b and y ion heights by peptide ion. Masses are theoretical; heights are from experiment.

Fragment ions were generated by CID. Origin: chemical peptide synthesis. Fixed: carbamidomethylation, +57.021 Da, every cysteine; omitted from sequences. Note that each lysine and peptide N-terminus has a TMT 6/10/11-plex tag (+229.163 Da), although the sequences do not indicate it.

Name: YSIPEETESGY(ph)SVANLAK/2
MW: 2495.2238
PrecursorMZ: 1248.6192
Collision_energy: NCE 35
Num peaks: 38
376.276 19 y1
393.234 17 b1
447.313 16 y2
480.266 44 b2
560.397 11 y3
593.350 92 b3
659.834 6 y10^2+
674.440 21 y4
690.402 2 b4
724.355 1 y11^2+
745.477 25 y5
774.879 1 y12^2+
819.445 23 b5
839.400 3 y13^2+
844.545 13 y6
903.922 3 y14^2+
931.577 26 y7
948.488 28 b6
952.448 6 y15^2+
1008.990 6 y16^2+
1049.535 16 b7
1052.506 3 y17^2+
1174.607 22 y8
1178.578 50 b8
1231.629 49 y9
1265.610 9 b9
1318.661 40 y10
1322.631 5 b10
1447.703 2 y11
1548.751 30 y12
1565.661 10 b11
1652.693 2 b12
1677.793 6 y13
1751.761 7 b13
1806.836 18 y14
1822.799 8 b14
1903.889 100 y15
1936.841 6 b15

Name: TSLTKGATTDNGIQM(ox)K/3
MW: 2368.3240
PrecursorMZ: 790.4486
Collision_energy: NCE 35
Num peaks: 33
331.218 2 b1
376.276 7 y1
418.250 2 b2
495.323 5 b5^2+
523.311 7 y2
523.834 2 b6^2+
531.334 3 b3
559.353 11 b7^2+
609.877 9 b8^2+
632.382 2 b4
651.370 10 y3
660.400 4 b9^2+
717.914 100 b10^2+
764.454 36 y4
774.935 16 b11^2+
803.446 11 b12^2+
821.475 4 y5
859.988 33 b13^2+
869.482 2 y12^2+
920.006 2 y13^2+
924.017 18 b14^2+
935.518 18 y6
976.548 3 y14^2+
989.640 3 b5
997.535 4 b15^2+
1020.064 7 y15^2+
1050.545 2 y7
1117.698 2 b7
1151.593 2 y8
1218.746 1 b8
1252.641 2 y9
1380.699 1 y11
1434.820 2 b10

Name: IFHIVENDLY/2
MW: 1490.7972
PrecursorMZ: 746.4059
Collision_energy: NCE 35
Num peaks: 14
343.254 4 b1
420.271 4 b5^2+
484.792 9 b6^2+
490.323 3 b2
541.813 6 b7^2+
599.327 100 b8^2+
627.382 15 b3
653.278 2 y5
655.869 41 b9^2+
740.466 1 b4
839.534 16 b5
968.577 7 b6
1002.489 1 y8
1197.646 1 b8

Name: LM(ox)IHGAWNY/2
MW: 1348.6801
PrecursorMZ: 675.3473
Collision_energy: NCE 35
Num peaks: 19
296.124 5 y2
343.254 2 b1
370.720 7 b4^2+
399.231 18 b5^2+
430.706 2 y7^2+
434.749 53 b6^2+
482.203 15 y3
490.290 5 b2
527.789 47 b7^2+
553.241 45 y4
584.810 100 b8^2+
603.374 13 b3
610.262 5 y5
740.433 37 b4
747.321 8 y6
797.454 8 b5
860.405 2 y7
868.491 38 b6
1054.571 8 b7

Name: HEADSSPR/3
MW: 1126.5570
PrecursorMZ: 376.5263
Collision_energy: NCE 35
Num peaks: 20
175.119 3 y1
180.106 4 y3^2+
184.118 8 b1^2+
223.622 1 y4^2+
248.639 52 b2^2+
272.172 17 y2
281.135 5 y5^2+
284.158 100 b3^2+
316.654 4 y6^2+
341.672 71 b4^2+
359.204 76 y3
385.188 5 b5^2+
428.704 4 b6^2+
446.236 44 y4
496.272 19 b2
561.263 74 y5
567.309 2 b3
632.300 14 y6
682.336 4 b4
761.342 1 y7